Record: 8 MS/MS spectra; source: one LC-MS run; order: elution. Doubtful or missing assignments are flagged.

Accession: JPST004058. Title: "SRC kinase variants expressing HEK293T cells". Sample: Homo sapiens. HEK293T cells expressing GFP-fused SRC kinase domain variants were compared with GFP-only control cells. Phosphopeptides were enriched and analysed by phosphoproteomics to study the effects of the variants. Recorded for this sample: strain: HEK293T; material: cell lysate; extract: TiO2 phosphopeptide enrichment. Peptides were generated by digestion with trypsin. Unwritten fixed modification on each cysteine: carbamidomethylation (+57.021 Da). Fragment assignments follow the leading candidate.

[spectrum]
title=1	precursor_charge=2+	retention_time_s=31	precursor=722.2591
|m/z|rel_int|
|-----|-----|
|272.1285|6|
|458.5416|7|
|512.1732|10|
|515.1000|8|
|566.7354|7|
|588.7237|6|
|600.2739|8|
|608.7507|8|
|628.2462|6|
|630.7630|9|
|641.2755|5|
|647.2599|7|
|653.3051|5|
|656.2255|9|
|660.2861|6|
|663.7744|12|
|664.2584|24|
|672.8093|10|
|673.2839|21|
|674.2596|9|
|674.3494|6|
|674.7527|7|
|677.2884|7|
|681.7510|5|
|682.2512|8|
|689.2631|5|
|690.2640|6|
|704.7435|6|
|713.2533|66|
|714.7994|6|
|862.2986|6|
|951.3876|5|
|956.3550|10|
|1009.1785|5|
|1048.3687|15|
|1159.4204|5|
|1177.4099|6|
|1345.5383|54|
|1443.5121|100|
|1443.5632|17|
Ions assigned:
  862.2986 y7
  1048.3687 y9
  1177.4099 y10
  512.1732 y4-CH4SO
  1159.4204 y10-H2O
  608.7507 y11-H3PO4++
  690.2640 prec-CH4SO++
  713.2533 prec-H2O++
  1443.5121 prec
Candidate sequences:
#1 EHEADTANM(+15.99)S(+79.97)DK (45%)
#2 EHEADT(+79.97)ANM(+15.99)SDK (45%)
The fragments leave the site open.

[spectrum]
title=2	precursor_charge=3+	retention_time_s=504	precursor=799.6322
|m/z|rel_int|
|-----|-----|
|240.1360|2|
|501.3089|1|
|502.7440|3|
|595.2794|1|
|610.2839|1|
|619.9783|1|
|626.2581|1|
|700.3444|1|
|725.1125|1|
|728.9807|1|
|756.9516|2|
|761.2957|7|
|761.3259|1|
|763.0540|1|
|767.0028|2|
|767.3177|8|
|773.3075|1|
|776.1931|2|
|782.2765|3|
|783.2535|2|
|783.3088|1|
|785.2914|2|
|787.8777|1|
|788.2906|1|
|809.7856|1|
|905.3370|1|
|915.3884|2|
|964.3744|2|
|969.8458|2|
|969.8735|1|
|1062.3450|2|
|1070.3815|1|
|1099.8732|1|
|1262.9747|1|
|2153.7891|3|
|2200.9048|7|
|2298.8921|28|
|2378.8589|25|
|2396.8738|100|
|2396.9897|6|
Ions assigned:
  501.3089 y4
  905.3370 y16++
  969.8458 y17++
  2153.7891 y19
  964.3744 y18-H3PO4++
  2396.8738 prec
Candidate sequences:
#1 ENQSEGKGS(+79.97)DSDS(+79.97)EGDNPEKK (30%)
#2 ENQSEGKGSDS(+79.97)DS(+79.97)EGDNPEKK (25%)
#3 ENQSEGKGS(+79.97)DS(+79.97)DSEGDNPEKK (25%)
The fragments leave the site open.

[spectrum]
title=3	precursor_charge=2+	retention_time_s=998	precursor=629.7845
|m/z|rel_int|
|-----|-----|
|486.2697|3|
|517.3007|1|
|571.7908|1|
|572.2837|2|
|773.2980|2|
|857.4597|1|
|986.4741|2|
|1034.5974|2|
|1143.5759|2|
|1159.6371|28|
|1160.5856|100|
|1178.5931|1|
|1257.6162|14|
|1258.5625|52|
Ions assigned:
  486.2697 y4
  857.4597 y7
  773.2980 b6
  986.4741 b9-H3PO4
  1258.5625 prec
Candidate sequences:
#1 S(+79.97)FSSQRPVDR (65%)
#2 SFS(+79.97)SQRPVDR (20%)
The fragments leave the site open.

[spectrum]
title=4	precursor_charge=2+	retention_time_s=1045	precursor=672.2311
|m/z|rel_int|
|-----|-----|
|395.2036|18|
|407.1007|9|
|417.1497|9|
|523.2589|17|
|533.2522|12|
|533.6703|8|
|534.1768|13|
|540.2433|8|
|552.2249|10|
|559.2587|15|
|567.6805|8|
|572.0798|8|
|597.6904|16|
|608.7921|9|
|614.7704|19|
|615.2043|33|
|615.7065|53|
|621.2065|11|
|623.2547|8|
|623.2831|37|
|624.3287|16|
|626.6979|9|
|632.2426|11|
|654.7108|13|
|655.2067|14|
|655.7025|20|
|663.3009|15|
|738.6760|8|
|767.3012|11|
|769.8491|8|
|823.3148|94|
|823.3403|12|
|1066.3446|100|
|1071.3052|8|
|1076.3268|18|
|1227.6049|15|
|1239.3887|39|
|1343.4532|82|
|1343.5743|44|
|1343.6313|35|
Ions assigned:
  395.2036 y3
  523.2589 y4
  823.3148 y6
  1066.3446 y7
  533.6703 y7++
  615.2043 y8++
  1343.4532 prec
Candidate sequences:
#1 NYY(+79.97)GY(+79.97)QGYR (99%)

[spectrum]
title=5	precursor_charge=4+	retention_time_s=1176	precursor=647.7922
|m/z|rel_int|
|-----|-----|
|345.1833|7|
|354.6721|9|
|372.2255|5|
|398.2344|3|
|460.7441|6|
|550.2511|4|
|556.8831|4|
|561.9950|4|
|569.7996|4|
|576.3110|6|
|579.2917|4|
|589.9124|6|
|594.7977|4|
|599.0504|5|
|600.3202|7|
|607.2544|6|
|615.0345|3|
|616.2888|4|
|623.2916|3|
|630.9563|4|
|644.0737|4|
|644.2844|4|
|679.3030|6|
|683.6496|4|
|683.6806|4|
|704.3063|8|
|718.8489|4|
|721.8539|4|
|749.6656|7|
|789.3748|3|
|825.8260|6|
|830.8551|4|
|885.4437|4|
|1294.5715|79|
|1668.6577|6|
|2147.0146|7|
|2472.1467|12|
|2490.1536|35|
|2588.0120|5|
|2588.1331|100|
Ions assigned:
  372.2255 y4
  600.3202 y6
  679.3030 y12++
  1668.6577 y15
  556.8831 y15+++
  589.9124 y16+++
  345.1833 b3
  579.2917 b5
  354.6721 b6++
  460.7441 b8++
  825.8260 y15-H2O++
  607.2544 b11-H2O++
  623.2916 prec-H3PO4++++
  1294.5715 prec++
  2588.1331 prec
Candidate sequences:
#1 SKEPHELVGSS(+79.97)PHREAS(+79.97)PMPGAK (70%)
#2 SKEPHELVGS(+79.97)SPHREAS(+79.97)PMPGAK (15%)
The fragments leave the site open.

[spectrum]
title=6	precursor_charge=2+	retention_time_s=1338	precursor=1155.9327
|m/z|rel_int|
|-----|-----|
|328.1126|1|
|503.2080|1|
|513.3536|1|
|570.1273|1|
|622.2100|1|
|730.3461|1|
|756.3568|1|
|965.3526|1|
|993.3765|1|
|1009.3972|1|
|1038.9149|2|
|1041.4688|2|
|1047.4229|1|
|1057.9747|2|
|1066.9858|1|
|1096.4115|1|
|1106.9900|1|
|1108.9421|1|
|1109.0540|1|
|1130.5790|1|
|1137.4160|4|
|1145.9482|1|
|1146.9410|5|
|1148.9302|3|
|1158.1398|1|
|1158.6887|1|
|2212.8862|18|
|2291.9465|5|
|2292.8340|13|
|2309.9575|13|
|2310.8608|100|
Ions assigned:
  622.2100 y5
  1009.3972 b8
  1096.4115 b18++
  965.3526 b16-H2O++
  1047.4229 b18-H3PO4++
  1146.9410 prec-H2O++
  2310.8608 prec
Candidate sequences:
#1 ERDTS(+79.97)PDKGELVS(+79.97)DEEEDT (45%)
#2 ERDT(+79.97)SPDKGELVS(+79.97)DEEEDT (10%)
The fragments leave the site open.

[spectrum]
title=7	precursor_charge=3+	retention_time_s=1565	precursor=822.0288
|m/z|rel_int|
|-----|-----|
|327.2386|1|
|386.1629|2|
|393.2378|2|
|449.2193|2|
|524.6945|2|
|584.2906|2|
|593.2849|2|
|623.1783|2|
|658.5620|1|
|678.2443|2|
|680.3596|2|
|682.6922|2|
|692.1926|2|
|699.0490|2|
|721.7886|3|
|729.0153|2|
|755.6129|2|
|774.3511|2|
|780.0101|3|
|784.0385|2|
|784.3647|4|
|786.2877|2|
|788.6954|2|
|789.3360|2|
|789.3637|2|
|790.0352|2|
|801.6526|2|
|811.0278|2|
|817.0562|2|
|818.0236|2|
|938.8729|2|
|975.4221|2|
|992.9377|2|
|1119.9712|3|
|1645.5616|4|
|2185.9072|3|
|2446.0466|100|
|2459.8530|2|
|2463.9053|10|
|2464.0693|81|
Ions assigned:
  1119.9712 y18++
  2185.9072 b18-NH3
  789.3637 prec-H3PO4+++
  2464.0693 prec
Candidate sequences:
#1 QPY(+79.97)PSRPPFDNQHSQDLDSR (25%)
#2 QPYPSRPPFDNQHS(+79.97)QDLDSR (20%)
#3 QPYPSRPPFDNQHSQDLDS(+79.97)R (10%)
#4 QPYPS(+79.97)RPPFDNQHSQDLDSR (5%)
The fragments leave the site open.

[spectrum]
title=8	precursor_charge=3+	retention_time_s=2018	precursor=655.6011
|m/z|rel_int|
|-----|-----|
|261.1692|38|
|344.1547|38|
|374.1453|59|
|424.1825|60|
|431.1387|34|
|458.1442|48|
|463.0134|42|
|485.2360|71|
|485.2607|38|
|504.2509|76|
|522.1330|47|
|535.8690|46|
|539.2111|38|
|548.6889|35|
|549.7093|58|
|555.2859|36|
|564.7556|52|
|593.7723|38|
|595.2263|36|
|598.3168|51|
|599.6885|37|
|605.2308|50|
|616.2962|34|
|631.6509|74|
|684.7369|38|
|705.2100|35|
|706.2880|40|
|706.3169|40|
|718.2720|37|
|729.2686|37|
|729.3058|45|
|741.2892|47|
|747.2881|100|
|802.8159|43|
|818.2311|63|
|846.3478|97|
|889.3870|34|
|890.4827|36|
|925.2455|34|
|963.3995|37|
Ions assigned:
  504.2509 y5
  374.1453 y6++
  846.3478 y7
  485.2360 b5
  598.3168 b6
  889.3870 b8
  729.2686 y6-H2O
  522.1330 int CMDD
Candidate sequences:
#1 AGDQIICMDDVY(+79.97)GGTNR (90%)